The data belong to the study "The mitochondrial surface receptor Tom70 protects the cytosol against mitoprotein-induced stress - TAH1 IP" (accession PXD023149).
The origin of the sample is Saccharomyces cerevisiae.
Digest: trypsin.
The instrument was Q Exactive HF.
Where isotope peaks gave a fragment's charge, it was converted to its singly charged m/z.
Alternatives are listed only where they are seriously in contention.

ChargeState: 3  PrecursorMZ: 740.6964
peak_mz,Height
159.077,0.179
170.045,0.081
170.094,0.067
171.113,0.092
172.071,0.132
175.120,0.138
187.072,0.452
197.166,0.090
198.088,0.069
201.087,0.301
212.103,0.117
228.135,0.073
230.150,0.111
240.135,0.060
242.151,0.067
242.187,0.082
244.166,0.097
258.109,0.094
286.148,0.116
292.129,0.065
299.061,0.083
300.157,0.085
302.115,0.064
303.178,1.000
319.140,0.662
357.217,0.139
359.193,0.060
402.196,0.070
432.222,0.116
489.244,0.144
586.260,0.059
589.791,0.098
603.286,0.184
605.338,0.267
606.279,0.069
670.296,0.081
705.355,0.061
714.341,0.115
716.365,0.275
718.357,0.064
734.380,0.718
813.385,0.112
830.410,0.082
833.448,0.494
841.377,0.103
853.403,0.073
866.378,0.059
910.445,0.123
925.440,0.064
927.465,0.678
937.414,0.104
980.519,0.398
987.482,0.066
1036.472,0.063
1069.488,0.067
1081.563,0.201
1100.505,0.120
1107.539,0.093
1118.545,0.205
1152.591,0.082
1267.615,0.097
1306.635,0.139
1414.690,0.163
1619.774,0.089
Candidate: NGFIQSLKDDPSQSTNVLGEA
Confidence in the match: low
Observed mass: 2219.067 Da
Peak annotations: 172.07 -> b2, 201.09 -> y2-H2O, 258.11 -> y3-H2O, 302.12 -> b3-NH3, 319.14 -> b3, 432.22 -> b4, 987.48 -> y10-H2O, 1118.55 -> b10